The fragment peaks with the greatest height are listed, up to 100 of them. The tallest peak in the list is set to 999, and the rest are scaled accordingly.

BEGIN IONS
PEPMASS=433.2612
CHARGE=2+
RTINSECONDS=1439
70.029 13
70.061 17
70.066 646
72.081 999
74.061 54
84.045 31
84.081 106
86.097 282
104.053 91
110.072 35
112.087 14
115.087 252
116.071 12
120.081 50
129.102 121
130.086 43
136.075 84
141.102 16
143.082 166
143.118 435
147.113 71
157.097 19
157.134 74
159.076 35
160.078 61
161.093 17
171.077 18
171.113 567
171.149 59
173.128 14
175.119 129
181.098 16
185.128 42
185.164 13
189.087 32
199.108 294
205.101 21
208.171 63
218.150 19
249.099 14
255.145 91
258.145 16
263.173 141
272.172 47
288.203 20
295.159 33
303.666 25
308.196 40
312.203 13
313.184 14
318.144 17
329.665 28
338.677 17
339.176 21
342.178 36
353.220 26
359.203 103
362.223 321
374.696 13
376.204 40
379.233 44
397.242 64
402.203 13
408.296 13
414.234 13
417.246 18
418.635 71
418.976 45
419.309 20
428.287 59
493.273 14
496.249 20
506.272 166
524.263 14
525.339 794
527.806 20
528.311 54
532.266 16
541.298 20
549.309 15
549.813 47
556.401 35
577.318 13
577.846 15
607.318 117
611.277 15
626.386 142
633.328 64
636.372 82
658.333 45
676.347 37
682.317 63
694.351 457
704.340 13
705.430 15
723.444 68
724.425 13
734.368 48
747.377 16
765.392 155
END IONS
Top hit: AAPTPPIAK
Assignment confidence: 99%
Chemical formula: C40H68N10O11; Calculated mass: 864.5069 Da; Matched intensity: 38%; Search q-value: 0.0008; Neutral mass: 864.508 Da; Order taken from the database: P6-I7
Interpreted peaks: 147.11 -> y1, 218.15 -> y2, 428.29 -> y4, 525.34 -> y5, 263.17 -> y5²⁺, 626.39 -> y6, 723.44 -> y7, 362.22 -> y7²⁺, 143.08 -> b2, 129.10 -> y1-H2O, 130.09 -> y1-NH3, 705.43 -> y7-H2O, 353.22 -> y7-H2O²⁺, 115.09 -> a2, 308.20 -> int. PPI, 379.23 -> int. PPIA, 70.07 -> immonium P, 74.06 -> immonium T, 84.08 -> immonium K-NH3, 86.10 -> immonium L/I
Probably mixed in: VASTFSPR [z=2] - 171.11 -> b2, 175.12 -> y1, 258.15 -> b3, 272.17 -> y2, 359.20 -> y3, 506.27 -> y4, 607.32 -> y5, 694.35 -> y6, 765.39 -> y7

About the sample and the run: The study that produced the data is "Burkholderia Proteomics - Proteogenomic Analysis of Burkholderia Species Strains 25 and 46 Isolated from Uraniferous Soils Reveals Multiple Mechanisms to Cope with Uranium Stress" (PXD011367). The analysed material came from Burkholderia sp. H5.7(2011). The sample: strain: SRS-46; genome: SAMN08567954; material: cells; treatment: uranyl nitrate; dose: 1000 µM uranium; time: 1 day; medium: 4 M medium with 0.04% yeast extract. Peptides were produced with trypsin as the protease. Instrument of acquisition: Q Exactive.